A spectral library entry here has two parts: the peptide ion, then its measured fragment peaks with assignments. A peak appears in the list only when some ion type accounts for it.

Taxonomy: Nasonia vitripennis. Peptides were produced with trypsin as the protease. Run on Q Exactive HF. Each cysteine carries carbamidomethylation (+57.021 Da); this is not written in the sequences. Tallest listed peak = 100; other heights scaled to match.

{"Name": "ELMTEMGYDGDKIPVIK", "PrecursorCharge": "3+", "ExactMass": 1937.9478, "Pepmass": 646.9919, "peaks": [[136.076, 100, "Imm-Y"], [147.113, 66, "y1+"], [215.139, 96, "a2+"], [243.135, 38, "b2+"], [260.198, 35, "y2+"], [456.318, 70, "y4+"], [574.319, 10, "y10++"], [602.835, 32, "y11++"], [668.356, 56, "y12++"], [732.876, 26, "y13++"], [783.398, 42, "y14++"], [848.926, 12, "y15++"], [869.543, 12, "y8+"], [984.573, 11, "y9+"], [1204.655, 20, "y11+"]]}
Confidence in the match: 0.99